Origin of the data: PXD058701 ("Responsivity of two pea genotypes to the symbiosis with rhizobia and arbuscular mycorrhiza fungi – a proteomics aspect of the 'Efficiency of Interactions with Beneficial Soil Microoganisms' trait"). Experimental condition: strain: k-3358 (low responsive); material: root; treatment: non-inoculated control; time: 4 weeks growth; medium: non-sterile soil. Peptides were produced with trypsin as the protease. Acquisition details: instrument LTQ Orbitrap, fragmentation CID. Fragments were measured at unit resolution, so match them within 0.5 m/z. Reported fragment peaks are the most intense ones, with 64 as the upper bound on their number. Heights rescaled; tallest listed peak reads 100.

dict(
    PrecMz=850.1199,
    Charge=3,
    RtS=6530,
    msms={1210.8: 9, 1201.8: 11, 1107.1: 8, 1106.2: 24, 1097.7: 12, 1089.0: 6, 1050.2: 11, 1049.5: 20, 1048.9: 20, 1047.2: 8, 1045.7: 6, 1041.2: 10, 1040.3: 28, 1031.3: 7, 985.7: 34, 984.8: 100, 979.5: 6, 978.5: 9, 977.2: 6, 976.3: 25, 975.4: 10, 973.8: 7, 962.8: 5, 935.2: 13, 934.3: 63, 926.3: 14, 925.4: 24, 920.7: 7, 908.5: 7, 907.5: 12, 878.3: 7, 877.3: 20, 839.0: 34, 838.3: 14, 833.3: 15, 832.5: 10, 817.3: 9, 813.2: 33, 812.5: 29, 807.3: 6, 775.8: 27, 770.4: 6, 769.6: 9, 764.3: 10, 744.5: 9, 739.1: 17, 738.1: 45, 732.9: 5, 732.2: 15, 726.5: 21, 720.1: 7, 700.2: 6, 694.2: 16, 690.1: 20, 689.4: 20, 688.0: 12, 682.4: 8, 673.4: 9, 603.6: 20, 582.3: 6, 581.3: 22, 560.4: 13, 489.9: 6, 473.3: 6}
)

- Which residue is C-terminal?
  Lysine (K).

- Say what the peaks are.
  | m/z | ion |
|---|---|
| 473.3 | y4 |
| 489.9 | y9^2 |
| 560.4 | y5 |
| 581.3 | b5 |
| 582.3 | b5+i |
| 603.6 | y11^2 |
| 673.4 | y6 |
| 682.4 | b6 |
| 689.4 | y13^2 |
| 726.5 | y7-18 |
| 738.1 | y20^3 |
| 744.5 | y7 |
| 775.8 | y21^3 |
| 812.5 | y15^2 or b15-18^2 |
| 877.3 | y16^2 |
| 907.5 | y8 or b8-18 |
| 925.4 | b8 |
| 926.3 | b8+i |
| 934.3 | y17^2 |
| 978.5 | y9 |
| 979.5 | y9+i |
| 984.8 | y18^2 |
| 1048.9 | y19^2 |
| 1106.2 | y20^2 |
| 1201.8 | b22^2 |

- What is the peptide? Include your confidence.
  [-17.0265]-QLLNETNEFVGDKVAYALSLGRK (99%)

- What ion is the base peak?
  The signal at m/z 984.8 corresponds to y18^2, namely the last 18 residues (TNEFVGDKVAYALSLGRK), charge 2+.

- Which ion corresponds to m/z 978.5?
  m/z 978.5 corresponds to y9, i.e. the last 9 residues (AYALSLGRK), charge 1+.

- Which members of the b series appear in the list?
  b5, b6, b8 and b22.

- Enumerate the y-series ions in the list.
  y4, y5, y6, y7, y9, y11, y13, y16, y17, y18, y19, y20 and y21.